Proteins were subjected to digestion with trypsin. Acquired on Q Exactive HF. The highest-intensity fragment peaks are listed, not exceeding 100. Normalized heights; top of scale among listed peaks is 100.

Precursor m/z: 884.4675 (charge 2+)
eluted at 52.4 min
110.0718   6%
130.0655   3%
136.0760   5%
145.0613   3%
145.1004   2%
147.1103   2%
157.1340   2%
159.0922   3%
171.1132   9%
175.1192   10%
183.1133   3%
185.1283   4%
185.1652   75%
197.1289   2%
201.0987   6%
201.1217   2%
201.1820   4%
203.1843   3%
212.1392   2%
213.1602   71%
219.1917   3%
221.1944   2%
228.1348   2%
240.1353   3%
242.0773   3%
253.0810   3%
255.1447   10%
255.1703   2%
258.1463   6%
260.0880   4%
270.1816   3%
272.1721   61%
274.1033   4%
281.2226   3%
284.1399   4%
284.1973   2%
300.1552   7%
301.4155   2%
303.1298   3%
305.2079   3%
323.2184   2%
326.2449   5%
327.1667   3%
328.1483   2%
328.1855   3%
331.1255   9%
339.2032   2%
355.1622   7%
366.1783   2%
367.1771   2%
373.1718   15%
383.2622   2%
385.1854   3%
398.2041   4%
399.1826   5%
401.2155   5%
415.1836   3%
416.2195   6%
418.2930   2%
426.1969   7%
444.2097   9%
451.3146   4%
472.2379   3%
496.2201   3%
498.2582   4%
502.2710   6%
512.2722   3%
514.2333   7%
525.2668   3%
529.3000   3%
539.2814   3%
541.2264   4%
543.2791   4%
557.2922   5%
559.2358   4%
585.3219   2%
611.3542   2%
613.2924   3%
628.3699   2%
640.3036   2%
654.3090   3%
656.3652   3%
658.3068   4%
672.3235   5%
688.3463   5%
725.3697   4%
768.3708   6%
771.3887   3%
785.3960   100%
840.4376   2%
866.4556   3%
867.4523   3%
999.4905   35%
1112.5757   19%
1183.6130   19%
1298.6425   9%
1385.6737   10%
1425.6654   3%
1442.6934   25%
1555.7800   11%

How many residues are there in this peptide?
It contains 16 residues.

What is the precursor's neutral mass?
In daltons, 1766.920, from (m/z − 1.00728) × 2.

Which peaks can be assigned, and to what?
* 175.1192 = y1+ +R
* 272.1721 = y2+ +P
* 401.2155 = y3+ +E
* 688.3463 = y5+ +WT
* 785.3960 = y6+ +P
* 999.4905 = y8+ +DV
* 1112.5757 = y9+ +L
* 1183.6130 = y10+ +A
* 1298.6425 = y11+ +D
* 1385.6737 = y12+ +S
* 1442.6934 = y13+ +G
* 1555.7800 = y14+ +L
* 213.1602 = b2+ +IV
* 326.2449 = b3+ +L
* 383.2622 = b4+ +G
* 585.3219 = b6+ +SD
* 656.3652 = b7+ +A
* 255.1447 = y2-NH3+
* 768.3708 = y6-NH3+
* 1425.6654 = y13-NH3+
* 866.4556 = b9-H2O+
* 185.1652 = a2+
* 628.3699 = a7+
* 145.0613 = internal GS
* 157.1340 = internal AL-CO
* 171.1132 = internal LG
* 185.1283 = internal AL
* 197.1289 = internal VP
* 240.1353 = internal LGS-H2O
* 242.0773 = internal GSD-H2O
* 258.1463 = internal LGS
* 260.0880 = internal GSD
* 270.1816 = internal VLG
* 274.1033 = internal SDA
* 284.1399 = internal PW
* 300.1552 = internal DAL
* 328.1483 = internal TEP
* 328.1855 = internal LDV
* 331.1255 = internal GSDA
* 367.1771 = internal PWT-H2O
* 373.1718 = internal LGSD
* 385.1854 = internal PWT
* 415.1836 = internal DALD
* 514.2333 = internal PWTE
* 159.0922 = W immonium
* 867.4523 = b9-H2O+ M+1

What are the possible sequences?
  IVLGSDALDVPWTEPR | very high, 99%

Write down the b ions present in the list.
b2, b3, b4, b6 and b7.

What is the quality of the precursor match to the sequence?
A theoretical m/z of 884.4674 puts the error at +0.1 ppm.

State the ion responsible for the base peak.
m/z 785.3960 is identified as y6+, representing the last 6 residues (PWTEPR), charge 1+.

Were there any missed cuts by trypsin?
Missed cleavages: none.